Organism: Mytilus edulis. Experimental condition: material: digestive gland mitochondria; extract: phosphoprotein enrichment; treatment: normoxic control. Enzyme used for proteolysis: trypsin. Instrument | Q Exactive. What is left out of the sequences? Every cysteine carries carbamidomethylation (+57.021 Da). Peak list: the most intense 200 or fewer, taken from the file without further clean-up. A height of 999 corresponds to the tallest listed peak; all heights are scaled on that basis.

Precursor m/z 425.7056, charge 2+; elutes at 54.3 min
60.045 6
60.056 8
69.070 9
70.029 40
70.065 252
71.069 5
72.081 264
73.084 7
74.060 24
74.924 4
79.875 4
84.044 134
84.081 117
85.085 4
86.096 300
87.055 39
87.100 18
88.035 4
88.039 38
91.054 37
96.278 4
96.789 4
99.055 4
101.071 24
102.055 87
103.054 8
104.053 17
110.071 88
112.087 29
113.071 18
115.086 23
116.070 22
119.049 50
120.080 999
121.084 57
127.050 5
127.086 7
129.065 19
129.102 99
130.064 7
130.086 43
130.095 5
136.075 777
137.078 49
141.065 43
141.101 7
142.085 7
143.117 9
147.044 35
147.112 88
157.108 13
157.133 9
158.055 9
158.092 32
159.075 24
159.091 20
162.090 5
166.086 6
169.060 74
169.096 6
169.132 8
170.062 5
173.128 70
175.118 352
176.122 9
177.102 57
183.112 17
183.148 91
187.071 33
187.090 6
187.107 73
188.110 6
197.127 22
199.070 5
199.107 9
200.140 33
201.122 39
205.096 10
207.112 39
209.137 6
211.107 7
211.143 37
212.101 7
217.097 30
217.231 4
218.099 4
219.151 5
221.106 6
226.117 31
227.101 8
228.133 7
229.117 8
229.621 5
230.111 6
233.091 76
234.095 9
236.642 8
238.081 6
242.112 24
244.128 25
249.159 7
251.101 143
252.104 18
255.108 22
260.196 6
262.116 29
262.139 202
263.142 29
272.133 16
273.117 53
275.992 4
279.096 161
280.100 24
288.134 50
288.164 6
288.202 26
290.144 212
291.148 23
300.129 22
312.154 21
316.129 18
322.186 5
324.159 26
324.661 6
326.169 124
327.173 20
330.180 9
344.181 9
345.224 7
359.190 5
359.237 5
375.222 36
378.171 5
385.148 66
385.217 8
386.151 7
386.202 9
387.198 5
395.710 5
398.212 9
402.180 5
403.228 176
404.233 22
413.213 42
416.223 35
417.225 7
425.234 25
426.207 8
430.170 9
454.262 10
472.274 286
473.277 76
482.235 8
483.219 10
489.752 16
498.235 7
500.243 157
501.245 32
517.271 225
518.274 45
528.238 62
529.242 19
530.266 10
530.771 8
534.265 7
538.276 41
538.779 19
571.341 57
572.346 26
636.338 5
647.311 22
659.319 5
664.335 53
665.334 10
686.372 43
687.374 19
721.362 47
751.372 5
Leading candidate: EGFNIDR (prob. 99%)
PTMs: none | Chemical formula: C36H55N11O13 | Theoretical neutral mass: 849.3981 Da | Share of listed intensity explained: 40% | From protein: VPS24 (MEDL_47859, A0A8S3TP05) | Protein's organism: Mytilus edulis | Observed mass: 849.397 Da
Peak assignments:
84.044	E-H2O immonium
86.096	L/I immonium
87.055	N immonium
87.100	L/I immonium M+1
88.039	D immonium
102.055	a1
112.087	R-NH3 immonium
120.080	F immonium
121.084	F immonium M+1
157.108	y1-H2O
158.092	y1-NH3
159.075	a2
169.060	b2-H2O
170.062	b2-H2O M+1
175.118	y1
176.122	y1 M+1
187.071	b2
272.133	y2-H2O
273.117	y2-NH3
290.144	y2
291.148	y2 M+1
316.129	b3-H2O
324.159	y5-NH3^2
324.661	y5-NH3^2 M+1
385.217	y3-H2O
386.202	y3-NH3
403.228	y3
404.233	y3 M+1
430.170	b4-H2O
500.243	y4-NH3
501.245	y4-NH3 M+1
517.271	y4
518.274	y4 M+1
647.311	y5-NH3
664.335	y5
665.334	y5 M+1
721.362	y6